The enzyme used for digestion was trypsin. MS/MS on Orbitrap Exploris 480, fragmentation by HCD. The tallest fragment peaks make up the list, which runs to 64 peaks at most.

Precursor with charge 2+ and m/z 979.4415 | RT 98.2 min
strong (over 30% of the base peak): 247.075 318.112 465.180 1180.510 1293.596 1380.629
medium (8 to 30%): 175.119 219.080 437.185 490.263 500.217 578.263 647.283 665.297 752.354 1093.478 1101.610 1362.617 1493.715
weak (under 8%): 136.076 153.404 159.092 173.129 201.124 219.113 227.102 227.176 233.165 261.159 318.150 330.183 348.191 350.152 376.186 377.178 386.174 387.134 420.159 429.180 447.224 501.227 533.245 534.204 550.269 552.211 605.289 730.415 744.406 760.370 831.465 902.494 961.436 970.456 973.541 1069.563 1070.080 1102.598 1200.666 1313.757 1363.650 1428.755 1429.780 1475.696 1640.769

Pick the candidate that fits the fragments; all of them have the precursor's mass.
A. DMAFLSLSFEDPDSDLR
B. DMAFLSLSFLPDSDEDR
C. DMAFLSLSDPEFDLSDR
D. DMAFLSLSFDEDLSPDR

C, sequence DMAFLSLSDPEFDLSDR. Matches among the b and y ions: 14 for A, 12 for B, 16 for C and 12 for D.

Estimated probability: 99%
Peak labels: 175.119: y1 | 377.178: y3 | 490.263: y4 | 605.289: y5 | 752.354: y6 | 1093.478: y9 | 1180.510: y10 | 1293.596: y11 | 1380.629: y12 | 1493.715: y13 | 1640.769: y14 | 247.075: b2 | 318.112: b3 | 465.180: b4 | 578.263: b5 | 665.297: b6 | 1362.617: y12-H2O | 1475.696: y13-H2O | 647.283: b6-H2O | 760.370: b7-H2O | 219.080: a2 | 437.185: a4 | 550.269: a5 | 173.129: int. LS-CO | 201.124: int. LS | 219.113: int. AF | 227.102: int. PE | 233.165: int. FL-CO | 261.159: int. FL | 330.183: int. FLS-H2O | 348.191: int. FLS | 350.152: int. MAF | 376.186: int. FDL